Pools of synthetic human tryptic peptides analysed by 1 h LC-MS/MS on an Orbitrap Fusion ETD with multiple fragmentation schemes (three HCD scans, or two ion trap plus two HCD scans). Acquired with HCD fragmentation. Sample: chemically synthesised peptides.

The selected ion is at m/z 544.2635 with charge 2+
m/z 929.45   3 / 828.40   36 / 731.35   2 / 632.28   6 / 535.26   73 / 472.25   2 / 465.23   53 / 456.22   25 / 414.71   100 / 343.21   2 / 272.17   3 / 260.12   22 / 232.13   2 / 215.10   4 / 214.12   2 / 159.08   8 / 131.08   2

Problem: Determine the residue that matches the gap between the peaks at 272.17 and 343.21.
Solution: The gap amounts to 71.04; the matching residue is alanine (A) at residue mass 71.04.

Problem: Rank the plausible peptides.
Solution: SATPVC[Carbamidomethyl]EAPR, 0.99

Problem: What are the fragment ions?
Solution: 272.17 y2, 343.21 y3, 472.25 y4, 632.28 y5, 731.35 y6, 828.40 y7, 414.71 y7(2+), 929.45 y8, 465.23 y8(2+), 159.08 b2, 260.12 b3, 456.22 y8-H2O(2+), 131.08 a2, 232.13 a3, 535.26 parent-H2O(2+)

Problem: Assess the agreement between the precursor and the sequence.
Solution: We calculate m/z 544.2637, so the error is -0.3 ppm.

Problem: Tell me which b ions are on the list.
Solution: b2 and b3.

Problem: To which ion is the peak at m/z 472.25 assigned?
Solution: At m/z 472.25: y4, corresponding to the last 4 residues (EAPR), charge 1+.